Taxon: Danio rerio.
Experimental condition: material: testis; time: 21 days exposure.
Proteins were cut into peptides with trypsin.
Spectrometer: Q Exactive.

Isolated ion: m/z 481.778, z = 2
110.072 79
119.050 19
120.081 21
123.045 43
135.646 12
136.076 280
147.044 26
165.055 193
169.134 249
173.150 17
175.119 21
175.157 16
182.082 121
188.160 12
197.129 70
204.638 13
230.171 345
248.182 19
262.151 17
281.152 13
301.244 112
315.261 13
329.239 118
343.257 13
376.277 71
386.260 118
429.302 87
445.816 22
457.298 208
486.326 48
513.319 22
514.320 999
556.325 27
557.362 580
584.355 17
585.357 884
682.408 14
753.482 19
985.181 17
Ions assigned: 182.082 y1 +Y | 281.152 y2 +V | 329.239 b1 +(tmt)-V | 386.260 b2 +G | 457.298 b3 +A | 514.320 b4 +G | 585.357 b5 +A | 682.408 b6 +P | 301.244 a1 | 429.302 a3 | 486.326 a4 | 557.362 a5 | 169.134 internal-PV-28 | 197.129 internal-PV | 136.076 imm. Y | 230.171 whole tag
Plausible peptides: {"(tmt)-VGAGAPVY": 0.99}
Mods: a TMT 6/10/11-plex tag on the N-terminus; Elemental formula: C42[13C]4H72N9[15N]O12; Calculated mass: 961.5436 Da; Intensity explained: 85%; Bonds covered: 7 of 7; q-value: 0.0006; Residues whose order the peaks leave open: none